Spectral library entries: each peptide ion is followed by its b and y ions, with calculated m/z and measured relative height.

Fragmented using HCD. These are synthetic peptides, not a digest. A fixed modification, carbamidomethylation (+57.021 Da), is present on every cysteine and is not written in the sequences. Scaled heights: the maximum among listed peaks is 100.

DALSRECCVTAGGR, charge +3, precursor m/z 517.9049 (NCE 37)
175.119 (39)(y1) 187.071 (32)(b2) 231.127 (1)(y5^2+) 232.140 (5)(y2) 289.162 (27)(y3)
300.155 (6)(b3) 360.199 (47)(y4) 387.187 (1)(b4) 461.247 (100)(y5) 505.213 (6)(y9^2+)
543.289 (4)(b5) 560.315 (21)(y6) 583.264 (10)(y10^2+) 626.780 (73)(y11^2+) 672.331 (5)(b6)
683.322 (63)(y12^2+) 720.346 (7)(y7) 832.362 (6)(b7) 880.376 (4)(y8) 992.392 (7)(b8)
1009.419 (4)(y9)

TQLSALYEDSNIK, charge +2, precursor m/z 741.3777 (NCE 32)
147.113 (4)(y1) 230.114 (100)(b2) 260.197 (3)(y2) 343.198 (15)(b3) 374.240 (5)(y3)
434.706 (1)(y7^2+) 461.272 (17)(y4) 491.248 (1)(y8^2+) 501.267 (3)(b5) 576.299 (16)(y5)
614.351 (2)(b6) 705.341 (15)(y6) 777.414 (1)(b7) 868.405 (34)(y7) 981.489 (22)(y8)
1052.526 (18)(y9) 1139.558 (39)(y10) 1252.642 (32)(y11)

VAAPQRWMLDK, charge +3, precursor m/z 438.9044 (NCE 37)
147.113 (82)(y1) 171.113 (100)(b2) 242.150 (5)(b3) 262.140 (88)(y2) 339.203 (1)(b4)
375.224 (26)(y3) 405.224 (1)(b7^2+) 424.726 (1)(y6^2+) 488.755 (7)(y7^2+) 506.264 (8)(y4)
527.287 (1)(b9^2+) 537.282 (74)(y8^2+) 572.800 (16)(y9^2+) 608.319 (5)(y10^2+) 692.344 (6)(y5)
848.445 (13)(y6) 940.482 (1)(b8) 976.503 (13)(y7) 1073.556 (25)(y8)

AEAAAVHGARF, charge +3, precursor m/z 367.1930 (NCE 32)
166.086 (6)(y1) 201.087 (30)(b2) 272.124 (9)(b3) 294.156 (79)(y5^2+) 343.690 (13)(y6^2+)
379.209 (12)(y7^2+) 393.224 (6)(y3) 414.727 (9)(y8^2+) 450.246 (83)(y4) 587.305 (100)(y5)
686.373 (27)(y6) 757.410 (26)(y7) 828.448 (10)(y8)

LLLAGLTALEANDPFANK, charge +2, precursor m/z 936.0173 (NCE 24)
147.113 (16)(y1) 227.175 (55)(b2) 261.156 (28)(y2) 332.193 (19)(y3) 340.259 (49)(b3)
411.297 (23)(b4) 468.318 (60)(b5) 576.314 (85)(y5) 581.402 (44)(b6) 682.450 (23)(b7)
691.341 (20)(y6) 753.487 (43)(b8) 766.391 (15)(y15^2+) 805.384 (36)(y7) 822.933 (25)(y16^2+)
866.571 (26)(b9) 876.421 (67)(y8) 995.614 (19)(b10) 1005.464 (100)(y9) 1118.548 (80)(y10)
1189.585 (77)(y11) 1290.632 (97)(y12) 1460.738 (54)(y14) 1531.775 (22)(y15)